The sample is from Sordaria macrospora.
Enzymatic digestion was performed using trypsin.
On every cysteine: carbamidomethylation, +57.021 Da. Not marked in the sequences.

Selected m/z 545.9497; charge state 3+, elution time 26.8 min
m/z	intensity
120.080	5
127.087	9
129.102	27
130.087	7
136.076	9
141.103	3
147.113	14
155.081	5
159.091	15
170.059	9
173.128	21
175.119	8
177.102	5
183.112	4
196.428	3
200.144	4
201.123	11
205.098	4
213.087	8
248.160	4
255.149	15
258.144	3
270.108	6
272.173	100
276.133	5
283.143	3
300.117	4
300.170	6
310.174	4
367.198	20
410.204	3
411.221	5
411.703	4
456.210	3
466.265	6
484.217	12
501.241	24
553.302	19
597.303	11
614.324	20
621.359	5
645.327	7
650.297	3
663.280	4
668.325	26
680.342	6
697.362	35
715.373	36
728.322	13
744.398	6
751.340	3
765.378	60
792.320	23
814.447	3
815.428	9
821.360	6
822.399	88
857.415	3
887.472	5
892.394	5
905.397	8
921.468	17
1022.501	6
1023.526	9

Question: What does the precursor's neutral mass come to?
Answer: Taking the proton mass 1.00728 off the m/z and then multiplying by 3 gives 1634.827 Da.

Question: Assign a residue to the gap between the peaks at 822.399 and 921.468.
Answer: Here the gap is 99.069, a match for valine (V) with its residue mass of 99.068.

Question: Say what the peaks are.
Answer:
* 147.113 = y1 +K
* 310.174 = y2 +Y
* 367.198 = y3 +G
* 466.265 = y4 +V
* 553.302 = y5 +S
* 668.325 = y6 +D
* 765.378 = y7 +P
* 822.399 = y8 +G
* 411.703 = y8 2+
* 921.468 = y9 +V
* 501.241 = b5
* 614.324 = b6 +I
* 715.373 = b7 +T
* 814.447 = b8 +V
* 129.102 = y1-H2O
* 130.087 = y1-NH3
* 645.327 = y13-NH3 2+
* 484.217 = b5-NH3
* 597.303 = b6-NH3
* 127.087 = int GP-CO
* 155.081 = int GP
* 173.128 = int TV-CO
* 183.112 = int TV-H2O
* 201.123 = int TV
* 213.087 = int PD
* 258.144 = int TVG
* 270.108 = int GPD
* 300.117 = int PDS
* 456.210 = int PDSVG
* 136.076 = Imm-Y

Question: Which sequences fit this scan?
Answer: KNSNGITVGPDSVGYK
Confidence in the match: 0.98
Other candidates: none close

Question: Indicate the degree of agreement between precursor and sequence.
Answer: The mass error is +0.5 ppm, as the calculated m/z is 545.9494.

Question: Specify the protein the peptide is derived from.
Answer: Hydantoinase (SMACR_01476, A0A8S8ZRW5), residues 359 to 374.